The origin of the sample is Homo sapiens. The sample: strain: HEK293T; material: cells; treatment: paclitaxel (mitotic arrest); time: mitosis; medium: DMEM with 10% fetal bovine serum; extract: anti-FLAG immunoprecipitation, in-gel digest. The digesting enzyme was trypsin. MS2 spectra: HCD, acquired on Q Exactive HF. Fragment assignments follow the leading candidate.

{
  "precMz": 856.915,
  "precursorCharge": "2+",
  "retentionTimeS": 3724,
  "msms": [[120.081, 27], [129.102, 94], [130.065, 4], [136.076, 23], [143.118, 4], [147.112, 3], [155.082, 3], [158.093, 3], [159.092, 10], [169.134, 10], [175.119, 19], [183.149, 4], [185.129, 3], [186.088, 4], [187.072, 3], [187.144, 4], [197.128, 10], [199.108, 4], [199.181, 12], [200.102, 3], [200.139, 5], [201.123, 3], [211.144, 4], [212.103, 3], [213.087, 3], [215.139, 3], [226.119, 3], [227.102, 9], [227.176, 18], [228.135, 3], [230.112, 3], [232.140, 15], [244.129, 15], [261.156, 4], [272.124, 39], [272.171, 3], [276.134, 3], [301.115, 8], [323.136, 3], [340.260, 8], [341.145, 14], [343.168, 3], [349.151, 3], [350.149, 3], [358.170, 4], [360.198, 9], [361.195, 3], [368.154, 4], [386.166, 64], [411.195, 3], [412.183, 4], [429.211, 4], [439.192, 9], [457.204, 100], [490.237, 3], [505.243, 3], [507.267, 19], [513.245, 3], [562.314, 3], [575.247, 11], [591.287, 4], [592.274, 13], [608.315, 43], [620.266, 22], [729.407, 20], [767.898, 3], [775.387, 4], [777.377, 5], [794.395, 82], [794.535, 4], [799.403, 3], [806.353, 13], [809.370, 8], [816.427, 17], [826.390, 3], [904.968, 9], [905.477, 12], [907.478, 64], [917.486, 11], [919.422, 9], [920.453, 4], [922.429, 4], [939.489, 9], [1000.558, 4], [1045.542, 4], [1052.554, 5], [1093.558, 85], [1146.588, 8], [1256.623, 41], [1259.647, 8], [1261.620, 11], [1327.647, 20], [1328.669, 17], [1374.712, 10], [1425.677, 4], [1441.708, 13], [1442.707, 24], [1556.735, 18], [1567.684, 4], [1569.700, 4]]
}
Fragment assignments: 120.081 -> imm. F; 129.102 -> a1; 136.076 -> imm. Y; 158.093 -> y1-NH3; 159.092 -> imm. W; 175.119 -> y1; 186.088 -> NA internal; 232.140 -> y2; 244.129 -> a2; 272.124 -> b2; 276.134 -> FQ internal; 301.115 -> DNA internal; 349.151 -> NAY internal; 350.149 -> YW internal; 358.170 -> a3; 360.198 -> y3; 368.154 -> b3-H2O; 386.166 -> b3; 429.211 -> a4; 439.192 -> b4-H2O; 457.204 -> b4; 490.237 -> y4-NH3; 507.267 -> y4; 591.287 -> y5-NH3; 592.274 -> a5; 608.315 -> y5; 620.266 -> b5; 794.395 -> y6; 806.353 -> b6; 907.478 -> y7; 1093.558 -> y8; 1256.623 -> y9; 1327.647 -> y10; 1441.708 -> y11; 1556.735 -> y12
Rank 1: (+57.02)-VDNAYWLWTFQGR, 0.85
Modifications: carbamidomethylation on the N-terminus
Calculated monoisotopic mass: 1711.8107 Da
Intensity explained: 68%
Backbone bonds with an ion: 12 of 12
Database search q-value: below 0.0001
Neutral mass: 1711.815 Da
Order taken from the database: none